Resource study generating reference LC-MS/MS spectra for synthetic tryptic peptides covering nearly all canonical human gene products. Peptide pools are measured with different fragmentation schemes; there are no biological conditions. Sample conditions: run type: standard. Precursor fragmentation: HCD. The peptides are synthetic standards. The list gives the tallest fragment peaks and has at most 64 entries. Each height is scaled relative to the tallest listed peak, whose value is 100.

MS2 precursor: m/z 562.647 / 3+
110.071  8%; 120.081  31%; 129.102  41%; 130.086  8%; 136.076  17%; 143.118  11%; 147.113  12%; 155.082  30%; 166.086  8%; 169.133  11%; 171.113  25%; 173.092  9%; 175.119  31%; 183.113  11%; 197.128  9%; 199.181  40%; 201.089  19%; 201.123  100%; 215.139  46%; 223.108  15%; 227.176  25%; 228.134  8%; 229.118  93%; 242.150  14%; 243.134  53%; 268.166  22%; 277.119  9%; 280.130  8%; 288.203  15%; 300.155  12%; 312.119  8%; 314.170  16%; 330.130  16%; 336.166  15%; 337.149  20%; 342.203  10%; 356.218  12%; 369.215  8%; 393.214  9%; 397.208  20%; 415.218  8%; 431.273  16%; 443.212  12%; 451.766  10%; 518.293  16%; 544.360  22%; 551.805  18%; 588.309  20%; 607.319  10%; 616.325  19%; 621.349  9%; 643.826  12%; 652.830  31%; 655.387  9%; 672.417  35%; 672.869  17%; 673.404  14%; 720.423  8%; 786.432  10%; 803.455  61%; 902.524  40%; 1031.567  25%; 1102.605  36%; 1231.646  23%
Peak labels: 147.113 -> y1, 431.273 -> y3, 544.360 -> y4, 672.417 -> y5, 803.455 -> y6, 902.524 -> y7, 451.766 -> y7^2, 1031.567 -> y8, 1102.605 -> y9, 551.805 -> y9^2, 1231.646 -> y10, 616.325 -> y10^2, 672.869 -> y11^2, 229.118 -> b2, 342.203 -> b3, 129.102 -> y1-H2O, 130.086 -> y1-NH3, 655.387 -> y5-NH3, 786.432 -> y6-NH3, 607.319 -> y10-H2O^2, 201.123 -> a2, 173.092 -> internal-EA-CO, 199.181 -> internal-IL-CO, 201.089 -> internal-EA, 215.139 -> internal-EI-CO, 227.176 -> internal-IL, 242.150 -> internal-QL, 243.134 -> internal-EI, 300.155 -> internal-AEV, 312.119 -> internal-EAE-H2O, 314.170 -> internal-LEA, 330.130 -> internal-EAE, 356.218 -> internal-EIL, 443.212 -> internal-LEAE
Best candidate: VEILEAEVMQLRQK, probability 99%
PTMs: none | Chemical formula: C73H128N20O23S | Monoisotopic mass: 1684.9182 Da | Intensity explained: 66% | Precursor neutral mass: 1684.919 Da